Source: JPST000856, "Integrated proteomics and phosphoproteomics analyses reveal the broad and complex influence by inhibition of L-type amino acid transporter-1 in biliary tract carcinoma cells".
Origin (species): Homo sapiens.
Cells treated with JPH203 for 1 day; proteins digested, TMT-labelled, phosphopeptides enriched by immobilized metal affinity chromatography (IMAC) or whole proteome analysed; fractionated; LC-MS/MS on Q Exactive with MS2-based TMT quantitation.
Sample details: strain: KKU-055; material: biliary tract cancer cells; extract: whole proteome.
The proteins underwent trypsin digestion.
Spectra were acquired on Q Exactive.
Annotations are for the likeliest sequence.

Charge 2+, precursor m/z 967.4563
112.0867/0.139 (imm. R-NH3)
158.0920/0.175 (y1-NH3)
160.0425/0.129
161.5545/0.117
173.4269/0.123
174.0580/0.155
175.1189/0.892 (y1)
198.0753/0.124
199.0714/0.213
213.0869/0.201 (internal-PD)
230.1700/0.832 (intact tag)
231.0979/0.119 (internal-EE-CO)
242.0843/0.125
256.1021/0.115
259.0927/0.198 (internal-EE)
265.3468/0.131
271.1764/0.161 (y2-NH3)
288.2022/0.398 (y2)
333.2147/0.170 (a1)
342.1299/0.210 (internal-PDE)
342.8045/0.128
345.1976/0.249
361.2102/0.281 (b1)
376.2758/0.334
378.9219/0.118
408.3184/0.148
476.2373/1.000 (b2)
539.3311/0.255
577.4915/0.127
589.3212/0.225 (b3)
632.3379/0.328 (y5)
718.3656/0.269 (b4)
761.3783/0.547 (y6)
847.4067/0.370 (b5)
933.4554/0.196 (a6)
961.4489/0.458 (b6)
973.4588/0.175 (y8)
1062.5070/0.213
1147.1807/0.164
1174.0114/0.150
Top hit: [+229.1629]-MDLEENPDEQSEIR
P(correct): 99%
Molecular formula: C76[13C]4H129N20[15N]O32S; Calculated monoisotopic mass: 1932.8938 Da; Precursor error: +2.2 ppm; Intensity explained: 70%; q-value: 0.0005; Protein: Zinc finger and BTB domain-containing protein 1 (ZBTB1, Q9Y2K1); Residues: 488-501; Protein's organism: Homo sapiens; Observed mass: 1932.898 Da; Order not fixed by the main ion series: P7-D8, Q10-E12